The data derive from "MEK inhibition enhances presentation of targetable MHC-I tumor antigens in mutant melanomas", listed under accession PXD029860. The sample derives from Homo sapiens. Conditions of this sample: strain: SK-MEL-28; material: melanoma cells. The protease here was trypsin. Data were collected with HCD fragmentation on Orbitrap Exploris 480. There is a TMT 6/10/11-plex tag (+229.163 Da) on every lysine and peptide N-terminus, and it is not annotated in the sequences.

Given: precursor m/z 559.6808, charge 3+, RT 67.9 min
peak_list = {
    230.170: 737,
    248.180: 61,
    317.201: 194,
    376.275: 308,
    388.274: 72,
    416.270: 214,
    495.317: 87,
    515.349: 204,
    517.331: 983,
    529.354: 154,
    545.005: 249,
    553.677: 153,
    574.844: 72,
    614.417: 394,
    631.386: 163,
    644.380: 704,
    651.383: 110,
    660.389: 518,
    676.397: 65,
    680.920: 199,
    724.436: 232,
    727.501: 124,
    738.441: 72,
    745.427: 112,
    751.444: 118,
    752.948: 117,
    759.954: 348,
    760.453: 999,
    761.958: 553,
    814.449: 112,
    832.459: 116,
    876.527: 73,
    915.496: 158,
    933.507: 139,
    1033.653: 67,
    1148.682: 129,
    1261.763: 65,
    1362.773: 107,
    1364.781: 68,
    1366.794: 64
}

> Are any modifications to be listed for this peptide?
No.

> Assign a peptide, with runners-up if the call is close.
SVIDTSTIVRK, probability 0.99

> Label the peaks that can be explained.
y(1) 376.28
y(7) 1033.65
y(7)(2+) 517.33
y(8) 1148.68
y(8)(2+) 574.84
y(9) 1261.76
y(9)(2+) 631.39
y(10)(2+) 680.92
b(1) 317.20
b(2) 416.27
b(3) 529.35
b(4) 644.38
b(5) 745.43
b(6) 832.46
b(7) 933.51
b(10)(2+) 651.38
y(2)-NH3 515.35
y(3)-NH3 614.42
y(4)-NH3 727.50
b(6)-H2O 814.45
b(7)-H2O 915.50
a(2) 388.27
p-H2O(3+) 553.68
intact tag 230.17

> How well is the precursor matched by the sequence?
Using the theoretical m/z of 559.6819, one obtains an error of -1.9 ppm.

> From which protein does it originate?
Striatin (STRN, O43815), residues 259 to 269.